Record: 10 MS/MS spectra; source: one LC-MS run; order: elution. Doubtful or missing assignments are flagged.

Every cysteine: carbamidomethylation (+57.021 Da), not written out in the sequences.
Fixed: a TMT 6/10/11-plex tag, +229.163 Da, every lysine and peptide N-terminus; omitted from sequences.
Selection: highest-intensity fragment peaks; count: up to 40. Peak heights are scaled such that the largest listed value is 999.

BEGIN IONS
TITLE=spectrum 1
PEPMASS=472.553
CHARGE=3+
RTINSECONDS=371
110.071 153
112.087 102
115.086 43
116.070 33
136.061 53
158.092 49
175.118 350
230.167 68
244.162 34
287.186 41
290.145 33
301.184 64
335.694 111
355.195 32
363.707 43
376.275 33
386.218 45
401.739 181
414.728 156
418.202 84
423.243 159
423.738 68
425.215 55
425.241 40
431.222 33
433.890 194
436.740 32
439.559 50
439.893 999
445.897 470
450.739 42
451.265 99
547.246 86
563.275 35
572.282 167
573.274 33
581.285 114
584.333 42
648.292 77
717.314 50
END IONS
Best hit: RTNS[Phospho]TEQDR
Est. probability: 0.98
Taxon: Danio rerio | Order taken from the database: R1-T2
Identified fragments:
- imm. R-NH3, 112.087
- y1-NH3, 158.092
- y1, 175.118
- whole tag, 230.167
- b2^2, 244.162
- y2, 290.145
- b3^2, 301.184
- b4-H3PO4^2, 335.694
- b5-H3PO4^2, 386.218
- y3, 418.202
- prec-H3PO4^3, 439.893
- b6-H3PO4^2, 450.739
- y4, 547.246
- b8-H3PO4^2, 572.282
- b3-NH3, 584.333
- y5, 648.292
- y6-H3PO4, 717.314

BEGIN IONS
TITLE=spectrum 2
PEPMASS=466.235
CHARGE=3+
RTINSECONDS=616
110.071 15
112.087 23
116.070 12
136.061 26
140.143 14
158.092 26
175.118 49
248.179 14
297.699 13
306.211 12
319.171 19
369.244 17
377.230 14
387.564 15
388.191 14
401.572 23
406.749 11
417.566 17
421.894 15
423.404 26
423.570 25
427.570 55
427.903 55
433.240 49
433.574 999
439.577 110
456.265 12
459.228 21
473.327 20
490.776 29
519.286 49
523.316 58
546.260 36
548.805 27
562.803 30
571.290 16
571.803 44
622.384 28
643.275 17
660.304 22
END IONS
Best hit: RPGVNSAS[Phospho]GSR
Est. probability: 0.95
Taxon: Danio rerio | Order taken from the database: R1-N5, S6-A7, G9-S10
Identified fragments:
- imm. R-NH3, 112.087
- y1-NH3, 158.092
- y1, 175.118
- y3, 319.171
- b5^2, 377.230
- y4-H3PO4, 388.191
- prec-H3PO4^3, 433.574
- b7^2, 456.265
- y5-H3PO4, 459.228
- b8-H3PO4^2, 490.776
- b9-H3PO4^2, 519.286
- b3-NH3, 523.316
- y6-H3PO4, 546.260
- b10-H3PO4^2, 562.803
- b4-NH3, 622.384
- y7-H3PO4, 660.304

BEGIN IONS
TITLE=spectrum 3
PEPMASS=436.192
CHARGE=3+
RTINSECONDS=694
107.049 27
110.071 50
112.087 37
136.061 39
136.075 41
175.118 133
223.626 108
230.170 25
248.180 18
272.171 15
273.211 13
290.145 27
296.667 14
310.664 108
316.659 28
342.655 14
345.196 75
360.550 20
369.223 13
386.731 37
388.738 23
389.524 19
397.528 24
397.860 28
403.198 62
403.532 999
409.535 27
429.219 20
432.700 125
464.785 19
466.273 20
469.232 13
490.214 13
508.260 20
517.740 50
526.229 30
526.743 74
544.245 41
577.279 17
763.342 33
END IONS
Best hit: DYS[Phospho]ADRDR
Est. probability: 0.99
Taxon: Danio rerio | Order taken from the database: A4-D5
Identified fragments:
- imm. R-NH3, 112.087
- imm. Y, 136.075
- y1, 175.118
- y3^2, 223.626
- whole tag, 230.170
- y2, 290.145
- y5^2, 316.659
- b1, 345.196
- prec-H3PO4^3, 403.532
- y3-NH3, 429.219
- y7-H3PO4^2, 432.700
- b2, 508.260
- b7-H3PO4^2, 517.740
- y4-NH3, 544.245
- b3-H3PO4, 577.279
- b5-H3PO4, 763.342

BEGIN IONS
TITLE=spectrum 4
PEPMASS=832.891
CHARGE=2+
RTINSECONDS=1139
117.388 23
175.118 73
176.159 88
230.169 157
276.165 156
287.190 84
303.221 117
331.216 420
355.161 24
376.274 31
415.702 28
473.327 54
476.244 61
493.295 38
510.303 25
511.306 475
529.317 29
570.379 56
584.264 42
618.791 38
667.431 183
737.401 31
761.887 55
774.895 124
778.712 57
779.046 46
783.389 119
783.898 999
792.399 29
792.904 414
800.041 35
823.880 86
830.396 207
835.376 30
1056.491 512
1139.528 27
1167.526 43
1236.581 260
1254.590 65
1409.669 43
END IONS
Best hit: TPT[Phospho]PEPQEAETR
Est. probability: 0.99
Taxon: Danio rerio | Order taken from the database: P2-T3, P4-E5, P6-E8, A9-E10
Identified fragments:
- y1, 175.118
- whole tag, 230.169
- y2, 276.165
- a1, 303.221
- b1, 331.216
- internal EPQ, 355.161
- y7^2, 415.702
- y4, 476.244
- b3-H3PO4, 511.306
- y11-H3PO4^2, 618.791
- b5-H3PO4, 737.401
- prec-H3PO4^2, 783.898
- prec-H2O^2, 823.880
- y7, 830.396
- b5, 835.376
- y9, 1056.491
- y10-H3PO4, 1139.528
- y11-H3PO4, 1236.581

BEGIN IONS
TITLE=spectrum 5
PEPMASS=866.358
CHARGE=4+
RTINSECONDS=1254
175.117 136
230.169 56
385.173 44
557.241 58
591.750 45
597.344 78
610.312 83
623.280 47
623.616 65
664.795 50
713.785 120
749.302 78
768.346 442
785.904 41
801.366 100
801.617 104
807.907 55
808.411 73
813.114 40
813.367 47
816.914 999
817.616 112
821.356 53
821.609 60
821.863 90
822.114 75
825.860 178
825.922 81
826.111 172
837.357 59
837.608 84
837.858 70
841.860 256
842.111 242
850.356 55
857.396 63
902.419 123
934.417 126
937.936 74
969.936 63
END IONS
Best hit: TRS[Phospho]DTENS[Phospho]EDAPGEGM[Oxidation]CEEESVKDR
Est. probability: 0.50
Lower-ranked matches: T[Phospho]RSDTENS[Phospho]EDAPGEGM[Oxidation]CEEESVKDR - 0.25; TRSDT[Phospho]ENS[Phospho]EDAPGEGM[Oxidation]CEEESVKDR - 0.05
Identified fragments under the best match:
- y1, 175.117
- whole tag, 230.169
- b4^2, 385.173
- b7^2, 557.241
- b8-H3PO4^2, 591.750
- y14^3, 623.280
- y14^3 isotope, 623.616
- b10-H3PO4^2, 713.785
- b11-H3PO4^2, 749.302
- prec-H3PO4^4, 841.860
- prec-H3PO4^4 isotope, 842.111
- prec-CH4SO^4, 850.356
- y14-CH4SO^2, 902.419
- y14^2, 934.417
- y15-CH4SO^2, 937.936
- y15^2, 969.936

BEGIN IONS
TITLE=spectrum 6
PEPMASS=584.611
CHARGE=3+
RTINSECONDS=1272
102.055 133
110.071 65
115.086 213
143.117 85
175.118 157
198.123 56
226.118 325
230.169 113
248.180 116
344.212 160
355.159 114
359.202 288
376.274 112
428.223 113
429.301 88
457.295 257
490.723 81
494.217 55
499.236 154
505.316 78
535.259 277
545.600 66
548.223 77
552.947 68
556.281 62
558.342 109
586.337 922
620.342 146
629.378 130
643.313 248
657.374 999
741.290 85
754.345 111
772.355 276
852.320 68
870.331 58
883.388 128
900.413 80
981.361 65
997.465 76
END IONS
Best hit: NLEAPQESQS[Phospho]PSR
Est. probability: 0.98
Taxon: Danio rerio | Order taken from the database: P5-Q6, S8-S10, P11-S12
Identified fragments:
- imm. E, 102.055
- y1, 175.118
- internal PQ-CO, 198.123
- internal PQ, 226.118
- whole tag, 230.169
- b1, 344.212
- internal PQE, 355.159
- y3, 359.202
- y4-H3PO4, 428.223
- a2, 429.301
- b2, 457.295
- y9-H3PO4^2, 499.236
- y9^2, 548.223
- y5-H3PO4, 556.281
- a3, 558.342
- b3, 586.337
- a4, 629.378
- y6-H3PO4, 643.313
- b4, 657.374
- y6, 741.290
- y7-H3PO4, 772.355
- y7-H2O, 852.320
- y7, 870.331
- y8-H3PO4, 900.413
- y8-NH3, 981.361
- y9-H3PO4, 997.465

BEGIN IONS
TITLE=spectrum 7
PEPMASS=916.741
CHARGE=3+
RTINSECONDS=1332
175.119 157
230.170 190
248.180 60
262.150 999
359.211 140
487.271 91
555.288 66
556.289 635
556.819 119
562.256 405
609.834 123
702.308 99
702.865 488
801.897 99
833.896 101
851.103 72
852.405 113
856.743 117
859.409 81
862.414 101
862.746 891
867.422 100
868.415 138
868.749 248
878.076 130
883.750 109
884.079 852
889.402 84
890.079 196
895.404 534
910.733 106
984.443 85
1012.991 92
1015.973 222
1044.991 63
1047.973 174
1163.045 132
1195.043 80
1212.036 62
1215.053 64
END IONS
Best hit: EQS[Phospho]PSEDM[Oxidation]DGEALKDGQDSR
Est. probability: 0.90
Taxon: Danio rerio | Order taken from the database: P4-D7, M8-D9, G10-E11, A12-D15, G16-D18
Identified fragments:
- y1, 175.119
- whole tag, 230.170
- y2, 262.150
- b1, 359.211
- b2, 487.271
- b3-H3PO4, 556.289
- y5, 562.256
- y9^2, 609.834
- y11^2, 702.865
- y13-CH4SO^2, 801.897
- y13^2, 833.896
- prec-H3PO4^3, 884.079
- prec-CH4SO^3, 895.404
- prec-H2O^3, 910.733
- b7-H3PO4, 984.443
- y17-CH4SO^2, 1015.973
- b15-H3PO4^2, 1044.991
- y17^2, 1047.973
- b18-H3PO4^2, 1195.043

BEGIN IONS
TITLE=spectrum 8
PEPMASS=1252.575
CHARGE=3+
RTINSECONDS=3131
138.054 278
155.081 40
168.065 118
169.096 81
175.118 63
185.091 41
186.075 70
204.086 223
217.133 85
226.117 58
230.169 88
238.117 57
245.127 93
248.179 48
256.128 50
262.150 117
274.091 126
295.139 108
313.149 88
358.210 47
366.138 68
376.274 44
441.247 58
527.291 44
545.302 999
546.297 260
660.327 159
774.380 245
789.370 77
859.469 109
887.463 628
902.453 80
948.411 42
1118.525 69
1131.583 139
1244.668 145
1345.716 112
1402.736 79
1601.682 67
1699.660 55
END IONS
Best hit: MGQPMLPFITGPASSPSQPDS[Phospho]SDSELEDPSVSR
Est. probability: 0.40
Lower-ranked matches: MGQPMLPFITGPASSPSQPDSS[Phospho]DSELEDPSVSR - 0.40
Identified fragments under the best match:
- internal GP, 155.081
- internal PA, 169.096
- y1, 175.118
- internal SP, 185.091
- internal PF-CO, 217.133
- internal QP, 226.117
- whole tag, 230.169
- internal TGP-H2O, 238.117
- internal PF, 245.127
- internal TGP, 256.128
- y2, 262.150
- internal PSQ-H2O, 295.139
- internal PSQ, 313.149
- internal LPF, 358.210
- y5-H2O, 527.291
- y5, 545.302
- y6, 660.327
- b5, 774.380
- y7, 789.370
- a6, 859.469
- b6, 887.463
- y8, 902.453
- y10, 1118.525
- b8, 1131.583
- b9, 1244.668
- b10, 1345.716
- b11, 1402.736
- y15-H3PO4, 1601.682
- y15, 1699.660

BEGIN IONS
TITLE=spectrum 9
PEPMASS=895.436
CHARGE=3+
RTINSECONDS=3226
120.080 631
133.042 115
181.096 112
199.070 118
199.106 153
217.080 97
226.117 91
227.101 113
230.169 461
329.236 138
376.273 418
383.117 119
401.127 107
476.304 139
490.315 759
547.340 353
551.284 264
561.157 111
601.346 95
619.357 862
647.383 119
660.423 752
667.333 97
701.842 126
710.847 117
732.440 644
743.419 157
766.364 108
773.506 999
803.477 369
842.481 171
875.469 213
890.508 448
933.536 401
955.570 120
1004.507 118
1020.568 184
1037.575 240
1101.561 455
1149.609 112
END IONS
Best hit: VFALICSES[Phospho]DSEFSALENK
Est. probability: 0.75
Lower-ranked matches: VFALICSESDS[Phospho]EFSALENK - 0.25
Taxon: Danio rerio
Identified fragments under the best match:
- imm. F, 120.080
- imm. C(cam), 133.042
- internal SE-H2O, 199.070
- internal SE, 217.080
- whole tag, 230.169
- b1, 329.236
- y1, 376.273
- b2, 476.304
- y2, 490.315
- b3, 547.340
- y3-H2O, 601.346
- y3, 619.357
- b4, 660.423
- y4, 732.440
- b5, 773.506
- y5, 803.477
- y6, 890.508
- b6, 933.536
- b7, 1020.568
- y7, 1037.575
- b8, 1149.609

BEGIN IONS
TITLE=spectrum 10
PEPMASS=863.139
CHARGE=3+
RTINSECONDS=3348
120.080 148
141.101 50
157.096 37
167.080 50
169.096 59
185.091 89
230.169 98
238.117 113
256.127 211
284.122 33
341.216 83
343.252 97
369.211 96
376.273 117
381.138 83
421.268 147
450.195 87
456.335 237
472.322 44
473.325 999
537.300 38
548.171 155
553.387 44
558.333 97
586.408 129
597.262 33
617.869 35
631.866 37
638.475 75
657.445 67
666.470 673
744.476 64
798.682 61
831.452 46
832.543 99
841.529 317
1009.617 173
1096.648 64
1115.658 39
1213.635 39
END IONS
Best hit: ILPLPS[Phospho]PADFMSPAPSALPK
Est. probability: 0.99
Taxon: Danio rerio | Order taken from the database: P5-D9, F10-M11, P13-A14
Identified fragments:
- imm. F, 120.080
- internal PA-CO, 141.101
- internal SP-CO, 157.096
- internal SP-H2O, 167.080
- internal PA, 169.096
- internal SP, 185.091
- whole tag, 230.169
- internal SPA-H2O, 238.117
- internal SPA, 256.127
- internal PAD, 284.122
- b1, 343.252
- internal PSAL, 369.211
- y1, 376.273
- y6^2, 421.268
- b2, 456.335
- y2, 473.325
- internal PAPSAL, 537.300
- internal PS[Phospho]PAD, 548.171
- b3, 553.387
- y3, 586.408
- a4, 638.475
- y4, 657.445
- b4, 666.470
- y5, 744.476
- b6-H3PO4, 832.543
- y6, 841.529
- y8, 1009.617
- y9, 1096.648
- b9-H3PO4, 1115.658
- b9, 1213.635

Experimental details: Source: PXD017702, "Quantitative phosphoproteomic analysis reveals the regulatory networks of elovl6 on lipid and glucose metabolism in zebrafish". The sample was sourced from Danio rerio. Experimental condition: material: liver; extract: IMAC phosphopeptide enrichment; tmt mix: wild type and elovl6 knockout livers. Protease used: trypsin. Spectra from Q Exactive Plus, fragmentation method HCD.